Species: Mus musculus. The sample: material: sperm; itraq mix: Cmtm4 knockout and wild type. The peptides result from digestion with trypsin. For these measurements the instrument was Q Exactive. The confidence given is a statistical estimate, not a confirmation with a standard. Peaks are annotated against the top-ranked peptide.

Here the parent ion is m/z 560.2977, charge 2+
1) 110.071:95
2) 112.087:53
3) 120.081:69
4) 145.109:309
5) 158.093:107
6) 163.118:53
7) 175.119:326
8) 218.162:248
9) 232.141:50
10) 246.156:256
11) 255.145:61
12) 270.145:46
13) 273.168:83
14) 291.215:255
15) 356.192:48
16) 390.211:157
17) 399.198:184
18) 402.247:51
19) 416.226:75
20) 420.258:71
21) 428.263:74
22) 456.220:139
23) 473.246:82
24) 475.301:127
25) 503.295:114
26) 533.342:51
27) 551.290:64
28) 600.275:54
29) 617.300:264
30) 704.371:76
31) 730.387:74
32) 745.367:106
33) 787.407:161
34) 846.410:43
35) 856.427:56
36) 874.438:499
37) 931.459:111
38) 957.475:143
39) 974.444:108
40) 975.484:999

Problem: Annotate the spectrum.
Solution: 874.44 [y10], 175.12 [y1], 145.11 [tag ion], 617.30 [y7], 246.16 [b1], 218.16 [a1], 399.20 [y4-NH3], 787.41 [y9], 390.21 [b3], 456.22 [y5-NH3], 475.30 [a4], 503.30 [b4], 158.09 [y1-NH3], 473.25 [y5], 704.37 [b7], 416.23 [y4], 730.39 [y8], 551.29 [prec-H2O^2], 856.43 [y10-H2O], 600.28 [y7-NH3], 112.09 [immonium R-NH3]

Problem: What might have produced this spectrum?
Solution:
#1 [iTRAQ4plex]-TSGLGSGPGSR [almost certain]

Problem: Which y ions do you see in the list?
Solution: y1, y4, y5, y7, y8, y9 and y10.

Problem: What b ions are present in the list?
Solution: b1, b3, b4 and b7.